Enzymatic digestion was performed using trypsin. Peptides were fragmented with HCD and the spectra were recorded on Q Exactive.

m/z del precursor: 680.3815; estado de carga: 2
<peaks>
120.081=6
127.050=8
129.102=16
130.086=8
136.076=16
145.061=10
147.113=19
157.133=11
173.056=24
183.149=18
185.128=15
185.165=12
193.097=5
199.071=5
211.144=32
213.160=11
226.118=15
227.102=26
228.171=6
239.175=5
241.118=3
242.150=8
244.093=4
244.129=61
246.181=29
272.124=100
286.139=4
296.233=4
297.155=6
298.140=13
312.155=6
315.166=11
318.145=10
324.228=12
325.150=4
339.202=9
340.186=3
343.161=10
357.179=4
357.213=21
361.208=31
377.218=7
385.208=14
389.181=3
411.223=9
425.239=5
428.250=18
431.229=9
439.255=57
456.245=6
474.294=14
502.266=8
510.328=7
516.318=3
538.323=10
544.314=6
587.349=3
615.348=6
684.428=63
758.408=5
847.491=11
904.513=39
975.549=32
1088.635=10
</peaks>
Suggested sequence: N[Deamidated]GVLAGYPLIDVK (98%)
Elemental formula: C63H102N14O19
Explained intensity: 78%
Bonds covered: 10 of 12
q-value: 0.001
Stretches of unproven order: N1-G2, P8-L9
Fragment ions: 147.11 = y1, 246.18 = y2, 361.21 = y3, 474.29 = y4, 684.43 = y6, 847.49 = y7, 904.51 = y8, 975.55 = y9, 1088.64 = y10, 173.06 = b2, 272.12 = b3, 385.21 = b4, 456.25 = b5, 129.10 = y1-H2O, 130.09 = y1-NH3, 228.17 = y2-H2O, 145.06 = a2, 244.13 = a3, 357.21 = a4, 428.25 = a5, 157.13 = int(LA-CO), 183.15 = int(PL-CO), 185.13 = int(LA), 185.17 = int(VL-CO), 211.14 = int(PL), 213.16 = int(VL), 242.15 = int(LAG), 318.15 = int(GYP), 324.23 = int(PLI), 389.18 = int(AGYP), 431.23 = int(GYPL), 439.26 = int(PLID), 538.32 = int(PLIDV), 136.08 = immonium Y